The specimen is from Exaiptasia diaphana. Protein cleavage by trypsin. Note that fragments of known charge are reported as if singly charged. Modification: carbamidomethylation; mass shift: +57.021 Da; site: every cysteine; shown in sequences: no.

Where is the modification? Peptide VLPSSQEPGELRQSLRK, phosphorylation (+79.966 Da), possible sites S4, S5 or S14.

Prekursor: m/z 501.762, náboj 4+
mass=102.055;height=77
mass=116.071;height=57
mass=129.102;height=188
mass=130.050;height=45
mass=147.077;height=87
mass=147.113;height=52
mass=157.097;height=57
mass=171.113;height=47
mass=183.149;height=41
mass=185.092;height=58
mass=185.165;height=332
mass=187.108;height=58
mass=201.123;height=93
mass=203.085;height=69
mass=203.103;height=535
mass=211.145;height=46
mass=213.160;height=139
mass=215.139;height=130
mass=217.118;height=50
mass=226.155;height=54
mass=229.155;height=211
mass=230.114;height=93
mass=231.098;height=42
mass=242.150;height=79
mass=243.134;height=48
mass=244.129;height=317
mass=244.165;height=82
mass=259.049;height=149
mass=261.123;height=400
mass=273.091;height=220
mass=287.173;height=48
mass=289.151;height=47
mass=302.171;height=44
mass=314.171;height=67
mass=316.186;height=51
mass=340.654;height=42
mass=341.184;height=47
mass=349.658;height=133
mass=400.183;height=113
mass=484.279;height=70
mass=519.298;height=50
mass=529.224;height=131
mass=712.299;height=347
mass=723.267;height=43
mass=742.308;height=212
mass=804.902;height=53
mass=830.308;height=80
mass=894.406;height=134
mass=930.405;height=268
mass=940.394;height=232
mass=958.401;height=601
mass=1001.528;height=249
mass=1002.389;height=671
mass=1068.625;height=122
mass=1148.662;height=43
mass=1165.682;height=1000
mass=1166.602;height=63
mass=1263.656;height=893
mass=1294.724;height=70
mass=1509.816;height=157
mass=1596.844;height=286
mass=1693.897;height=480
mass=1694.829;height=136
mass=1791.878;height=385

S14 is the modified position, so the peptide reads VLPSSQEPGELRQS(ph)LRK. A modification at S14 accounts for b5 at 484.279, y9 at 1166.602 and y10 at 1263.656, whereas one at S5 does not. Ion evidence (b5 at 484.279, y9 at 1166.602 and y10 at 1263.656) fits S14, not S4.

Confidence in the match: almost certain, 99%
Peak labels:
1165.682	y10-H3PO4
1263.656	y10
1693.897	y15-H3PO4
1791.878	y15
185.165	a2
1596.844	y14-H3PO4
129.102	y1-H2O
1509.816	y13-H3PO4
213.160	b2
1694.829	y14
529.224	internal-PSSQE
1068.625	y9-H3PO4
400.183	internal-PSSQ
102.055	Imm-E
484.279	b5
1294.724	y11-H3PO4
1166.602	y9
147.113	y1